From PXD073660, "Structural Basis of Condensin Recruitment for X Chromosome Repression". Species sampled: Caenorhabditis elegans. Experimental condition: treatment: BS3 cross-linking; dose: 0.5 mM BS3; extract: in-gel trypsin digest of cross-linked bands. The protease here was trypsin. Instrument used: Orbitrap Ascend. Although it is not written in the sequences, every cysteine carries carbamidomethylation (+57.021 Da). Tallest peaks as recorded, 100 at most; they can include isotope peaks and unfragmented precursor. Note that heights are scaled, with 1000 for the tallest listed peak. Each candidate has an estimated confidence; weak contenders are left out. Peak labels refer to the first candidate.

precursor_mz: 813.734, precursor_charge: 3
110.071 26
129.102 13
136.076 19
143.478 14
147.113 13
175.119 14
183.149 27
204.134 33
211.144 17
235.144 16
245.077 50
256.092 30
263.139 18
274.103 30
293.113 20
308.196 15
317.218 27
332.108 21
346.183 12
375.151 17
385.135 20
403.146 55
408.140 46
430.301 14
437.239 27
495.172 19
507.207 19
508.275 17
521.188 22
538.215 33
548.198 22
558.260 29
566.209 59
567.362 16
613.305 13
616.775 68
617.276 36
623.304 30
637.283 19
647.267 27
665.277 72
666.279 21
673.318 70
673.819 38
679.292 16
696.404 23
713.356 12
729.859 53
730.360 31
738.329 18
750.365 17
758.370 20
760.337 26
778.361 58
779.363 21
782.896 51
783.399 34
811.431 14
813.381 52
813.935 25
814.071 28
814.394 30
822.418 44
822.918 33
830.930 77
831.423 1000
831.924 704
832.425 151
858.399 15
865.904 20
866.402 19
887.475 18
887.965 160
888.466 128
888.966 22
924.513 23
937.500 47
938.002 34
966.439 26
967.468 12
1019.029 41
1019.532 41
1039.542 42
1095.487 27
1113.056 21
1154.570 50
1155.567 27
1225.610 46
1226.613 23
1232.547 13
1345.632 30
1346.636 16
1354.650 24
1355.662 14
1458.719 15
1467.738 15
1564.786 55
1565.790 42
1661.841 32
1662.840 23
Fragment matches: 147.113 [y1 +K], 204.134 [y2 +G], 317.218 [y3 +I], 430.301 [y4 +L], 567.362 [y5 +H], 696.404 [y6 +E], 811.431 [y7 +D], 924.513 [y8 +L], 1039.542 [y9 +D], 1154.570 [y10 +N[+0.9840]], 1225.610 [y11 +A], 613.305 [y11++], 1354.650 [y12 +E], 1467.738 [y13 +L], 1564.786 [y14 +P], 782.896 [y14++], 1661.841 [y15 +P], 831.423 [y15++], 887.965 [y16++ +L], 937.500 [y17++ +V], 1019.029 [y18++ +Y], 274.103 [b3 +ASD], 403.146 [b4 +E], 566.209 [b5 +Y], 665.277 [b6 +V], 778.361 [b7 +L], 129.102 [y1-H2O], 822.418 [y15-H2O++], 256.092 [b3-H2O], 385.135 [b4-H2O], 548.198 [b5-H2O], 647.267 [b6-H2O], 375.151 [a4], 538.215 [a5], 637.283 [a6], 750.365 [a7], 183.149 [internal LP-CO], 211.144 [internal LP], 235.144 [internal YV-CO], 245.077 [internal DE], 263.139 [internal YV], 293.113 [internal EY], 308.196 [internal LPP], 332.108 [internal SDE], 408.140 [internal DEY], 437.239 [internal PPLE], 495.172 [internal SDEY], 507.207 [internal DEYV], 508.275 [internal PPLEA], 623.304 [internal PPLEAN[+0.9840]], 110.071 [H immonium], 136.076 [Y immonium], 666.279 [b6 M+1], 779.363 [b7 M+1], 783.399 [y14++ M+1], 822.918 [y15-H2O++ M+1], 831.924 [y15++ M+1], 832.425 [y15++ M+2], 888.466 [y16++ M+1], 888.966 [y16++ M+2], 938.002 [y17++ M+1], 1019.532 [y18++ M+1], 1155.567 [y10 M+1], 1226.613 [y11 M+1], 1355.662 [y12 M+1], 1565.790 [y14 M+1], 1662.840 [y15 M+1]
Peptide matches:
  ASDEYVLPPLEAN[+0.9840]DLDEHLIGK (confidence 99%)
PTMs: deamidation on N13; Molecular formula: C108H167N25O39; Protein: Condensin complex subunit dpy-26 (dpy-26, G5EGE9); Organism: Caenorhabditis elegans; Measured neutral mass: 2438.180 Da; Stretches of unproven order: A1-D3